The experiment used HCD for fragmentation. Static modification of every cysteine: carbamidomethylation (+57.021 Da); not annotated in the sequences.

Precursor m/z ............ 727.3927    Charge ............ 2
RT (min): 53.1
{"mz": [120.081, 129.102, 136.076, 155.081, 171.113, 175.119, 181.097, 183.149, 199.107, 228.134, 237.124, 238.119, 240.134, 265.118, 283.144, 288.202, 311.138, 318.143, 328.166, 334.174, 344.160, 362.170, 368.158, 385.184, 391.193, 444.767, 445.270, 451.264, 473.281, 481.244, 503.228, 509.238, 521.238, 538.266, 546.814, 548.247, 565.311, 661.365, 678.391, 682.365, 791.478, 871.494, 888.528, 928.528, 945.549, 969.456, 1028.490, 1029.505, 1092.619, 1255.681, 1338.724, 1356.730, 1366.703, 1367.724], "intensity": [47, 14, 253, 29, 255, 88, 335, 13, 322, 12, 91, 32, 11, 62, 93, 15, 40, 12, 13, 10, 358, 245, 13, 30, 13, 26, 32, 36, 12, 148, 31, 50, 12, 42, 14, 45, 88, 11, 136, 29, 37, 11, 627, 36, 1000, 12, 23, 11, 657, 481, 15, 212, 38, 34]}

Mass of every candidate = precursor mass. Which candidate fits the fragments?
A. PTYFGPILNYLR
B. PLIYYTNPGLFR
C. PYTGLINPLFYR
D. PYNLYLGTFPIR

A

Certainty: very strong, 99%
Ions assigned: 175.119 y1, 288.202 y2, 451.264 y3, 565.311 y4, 678.391 y5, 791.478 y6, 888.528 y7, 444.767 y7^2+, 945.549 y8, 473.281 y8^2+, 1092.619 y9, 546.814 y9^2+, 1255.681 y10, 1356.730 y11, 199.107 b2, 362.170 b3, 509.238 b4, 661.365 y5-NH3, 871.494 y7-NH3, 928.528 y8-NH3, 1338.724 y11-H2O, 181.097 b2-H2O, 344.160 b3-H2O, 548.247 b5-H2O, 171.113 a2, 334.174 a3, 481.244 a4, 155.081 int GP, 228.134 int LN, 237.124 int TY-CO, 265.118 int TY, 283.144 int YF-CO, 311.138 int YF, 368.158 int YFG, 120.081 immonium F, 136.076 immonium Y